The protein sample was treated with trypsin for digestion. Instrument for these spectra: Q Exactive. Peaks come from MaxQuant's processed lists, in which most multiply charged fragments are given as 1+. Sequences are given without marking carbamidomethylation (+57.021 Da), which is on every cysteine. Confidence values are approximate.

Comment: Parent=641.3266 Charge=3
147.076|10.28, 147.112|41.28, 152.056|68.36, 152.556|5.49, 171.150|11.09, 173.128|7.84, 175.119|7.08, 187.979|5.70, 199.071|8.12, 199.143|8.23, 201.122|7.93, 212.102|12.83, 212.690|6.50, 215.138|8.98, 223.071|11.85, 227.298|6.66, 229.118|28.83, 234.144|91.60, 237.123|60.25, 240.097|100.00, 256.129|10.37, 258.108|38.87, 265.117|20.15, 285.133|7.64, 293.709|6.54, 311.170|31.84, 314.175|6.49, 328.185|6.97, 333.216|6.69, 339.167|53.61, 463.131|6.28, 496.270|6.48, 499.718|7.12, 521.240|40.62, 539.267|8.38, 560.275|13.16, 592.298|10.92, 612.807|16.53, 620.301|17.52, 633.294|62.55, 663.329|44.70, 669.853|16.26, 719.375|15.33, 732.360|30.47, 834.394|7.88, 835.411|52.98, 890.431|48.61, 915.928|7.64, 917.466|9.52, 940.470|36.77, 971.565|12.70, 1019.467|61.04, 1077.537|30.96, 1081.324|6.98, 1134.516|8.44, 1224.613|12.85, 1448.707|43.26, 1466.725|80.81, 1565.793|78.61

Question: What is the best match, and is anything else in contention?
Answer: EQVVEIFHTQSQYVSK (prob. 0.99)

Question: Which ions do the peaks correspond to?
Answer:
m/z 147.112: y1
m/z 171.150: int VV-CO
m/z 199.143: int VV
m/z 201.122: int VE-CO
m/z 229.118: int VE
m/z 234.144: y2
m/z 240.097: b2-H2O
m/z 258.108: b2
m/z 285.133: int FH
m/z 328.185: int VVE
m/z 333.216: y3
m/z 339.167: b3-H2O
m/z 496.270: y4
m/z 539.267: y9^2
m/z 612.807: y10^2
m/z 940.470: y8
m/z 1077.537: y9
m/z 1224.613: y10
m/z 1448.707: y12-H2O
m/z 1466.725: y12
m/z 1565.793: y13

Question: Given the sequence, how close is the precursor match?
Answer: Error in ppm: -0.1 (calculated m/z 641.3267).